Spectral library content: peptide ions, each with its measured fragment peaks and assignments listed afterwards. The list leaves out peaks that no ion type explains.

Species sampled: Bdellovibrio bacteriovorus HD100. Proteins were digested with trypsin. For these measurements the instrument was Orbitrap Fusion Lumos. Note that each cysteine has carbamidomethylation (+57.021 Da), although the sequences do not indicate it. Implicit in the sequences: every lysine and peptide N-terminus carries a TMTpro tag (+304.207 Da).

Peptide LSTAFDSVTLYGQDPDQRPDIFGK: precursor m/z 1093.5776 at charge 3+
305.214|126 <intact tag>
390.304|103 <a1>
418.298|328 <b1>
451.319|63 <y1>
497.246|103 <int PDQR>
505.330|116 <b2>
508.341|131 <y2>
588.362|45 <b3-H2O>
606.378|128 <b3>
623.865|46 <y8-H2O^2+>
624.359|58 <y8-NH3^2+>
632.869|719 <y8^2+>
655.409|115 <y3>
677.415|208 <b4>
709.325|83 <int PDQRPD>
738.909|1000 <y10^2+>
768.492|185 <y4>
824.485|121 <b5>
888.959|71 <y13^2+>
939.509|323 <b6>
970.494|69 <y14^2+>
980.570|181 <y6>
1026.541|121 <b7>
1077.565|65 <y16^2+>
1087.907|97 <prec-NH3^3+>
1107.598|75 <b8-H2O>
1125.611|131 <b8>
1170.612|80 <y18^2+>
1171.111|188 <y18^2+ isotope>
1208.648|51 <b9-H2O>
1226.657|117 <b9>
1256.121|103 <b20^2+>
1264.732|172 <y8>
1339.740|73 <b10>
1431.223|48 <y23^2+>
1476.812|298 <y10>
1502.800|80 <b11>
1776.924|79 <y13>
1802.908|145 <b14>
1803.915|178 <b14 isotope>
1939.984|49 <y14>
Conf.: 0.99

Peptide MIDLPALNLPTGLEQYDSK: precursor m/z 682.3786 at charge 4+
136.075|245 <Imm-Y>
169.097|119 <int PA>
200.140|62 <int LN-CO>
228.133|46 <int LN>
238.117|45 <int PTG-H2O>
256.129|100 <int PTG>
305.214|118 <intact tag>
341.218|129 <int LNL>
369.212|103 <int LPTG>
396.222|180 <int PALN>
436.254|123 <b1>
451.319|447 <y1>
498.256|91 <int PTGLE>
509.307|65 <int PALNL>
538.351|514 <y2>
549.336|43 <b2>
626.312|93 <int PTGLEQ>
635.369|81 <y3-H2O>
653.378|598 <y3>
664.364|907 <b3>
712.873|54 <y10-NH3^2+>
721.375|47 <y10^2+>
721.876|72 <y10^2+ isotope>
777.448|1000 <b4>
816.441|261 <y4>
874.506|46 <b5>
944.502|71 <y5>
945.535|327 <b6>
1058.627|91 <b7>
1073.537|69 <y6>
1172.673|60 <b8>
1285.750|56 <b9>
Conf.: 0.99

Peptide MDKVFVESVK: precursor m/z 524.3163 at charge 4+
120.081|236 <Imm-F>
305.215|144 <intact tag>
436.253|73 <b1>
451.320|780 <y1>
492.295|693 <b3^2+>
541.830|1000 <b4^2+>
550.389|164 <y2>
551.282|107 <b2>
615.365|733 <b5^2+>
637.420|279 <y3>
664.900|126 <b6^2+>
729.419|61 <b7^2+>
763.929|144 <b8-H2O^2+>
766.469|76 <y4>
865.528|48 <y5>
Conf.: 0.99

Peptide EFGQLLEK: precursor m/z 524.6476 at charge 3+
120.081|94 <Imm-F>
215.138|29 <int LE-CO>
227.175|18 <int LL>
243.134|23 <int LE>
281.680|32 <y2-H2O^2+>
305.214|78 <intact tag>
333.155|21 <int FGQ>
406.263|30 <a1>
434.257|377 <b1>
451.319|506 <y1>
553.330|30 <a2>
562.352|131 <y2-H2O>
563.313|27 <b2-H2O>
580.362|704 <y2>
581.321|239 <b2>
638.346|314 <b3>
693.446|242 <y3>
738.410|194 <a4>
766.404|1000 <b4>
806.529|37 <y4>
851.494|56 <a5>
862.461|28 <b5-NH3>
879.488|174 <b5>
Conf.: 0.99